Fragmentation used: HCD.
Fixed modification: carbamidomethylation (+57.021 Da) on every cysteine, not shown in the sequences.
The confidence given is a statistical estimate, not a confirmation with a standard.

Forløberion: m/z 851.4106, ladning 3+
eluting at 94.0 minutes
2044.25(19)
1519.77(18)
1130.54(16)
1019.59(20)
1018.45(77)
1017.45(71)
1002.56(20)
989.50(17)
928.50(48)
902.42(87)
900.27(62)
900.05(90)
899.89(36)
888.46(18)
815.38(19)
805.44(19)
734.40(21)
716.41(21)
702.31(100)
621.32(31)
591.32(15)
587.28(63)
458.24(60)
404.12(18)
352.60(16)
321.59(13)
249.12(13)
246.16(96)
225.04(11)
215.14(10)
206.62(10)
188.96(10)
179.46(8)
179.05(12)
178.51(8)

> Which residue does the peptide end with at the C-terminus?
The residue is arginine (R).

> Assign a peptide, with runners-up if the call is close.
KYESIIATLCENLDSLDEPDAR (0.99)

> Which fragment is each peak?
ion	m/z
y2	246.16
y4	458.24
y5	587.28
y6	702.31
y7	815.38
y8	902.42
y9	1017.45
y10	1130.54
b5	621.32
b6	734.40
b7	805.44
b9	1019.59
b6-H2O	716.41
b9-NH3	1002.56
int(TL)	215.14
int(CEN)	404.12
y9 13C	1018.45

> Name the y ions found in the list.
y2, y4, y5, y6, y7, y8, y9 and y10.

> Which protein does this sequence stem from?
AP-2 complex subunit beta (AP2B1, P63010), residues 424 to 445.